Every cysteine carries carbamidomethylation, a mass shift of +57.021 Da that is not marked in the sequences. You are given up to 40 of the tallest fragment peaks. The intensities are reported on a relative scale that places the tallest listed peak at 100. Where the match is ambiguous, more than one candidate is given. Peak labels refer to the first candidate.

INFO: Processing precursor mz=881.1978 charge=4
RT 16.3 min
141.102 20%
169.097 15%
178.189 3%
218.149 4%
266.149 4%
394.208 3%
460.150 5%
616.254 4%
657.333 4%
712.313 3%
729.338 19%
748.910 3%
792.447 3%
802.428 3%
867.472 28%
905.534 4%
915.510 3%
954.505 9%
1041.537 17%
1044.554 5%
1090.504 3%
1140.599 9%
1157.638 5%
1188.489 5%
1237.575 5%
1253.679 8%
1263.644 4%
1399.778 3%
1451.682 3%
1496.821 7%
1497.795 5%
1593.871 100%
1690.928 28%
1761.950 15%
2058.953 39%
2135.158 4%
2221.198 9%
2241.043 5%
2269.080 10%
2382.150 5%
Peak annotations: [(657.333, "y5"), (867.472, "y7"), (954.505, "y8"), (1041.537, "y9"), (1140.599, "y10"), (1253.679, "y11"), (2221.198, "y20"), (616.254, "b5"), (729.338, "b6"), (1188.489, "b10"), (2058.953, "b18"), (2269.080, "b20"), (2382.150, "b21"), (712.313, "b6-NH3"), (460.150, "internal PSCD")]
Proposed peptide: KEENDIPSCDLSGFVRPNPIIVSSPLSTFFR (confidence 90%)
Mods: only the fixed ones
Elemental formula: C157H245N41O49S
Calculated mass: 3520.7661 Da
Explained intensity: 40%
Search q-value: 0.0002
Neutral mass: 3520.762 Da

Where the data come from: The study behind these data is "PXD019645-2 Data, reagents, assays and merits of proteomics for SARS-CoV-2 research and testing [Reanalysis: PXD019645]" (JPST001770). Cell line proteomes, deep-scale with peptide fractionation; LC-MS/MS on an Orbitrap Fusion Lumos; reanalysed with MaxQuant. Protease for the digest: trypsin. Instrument of acquisition: Orbitrap Fusion Lumos.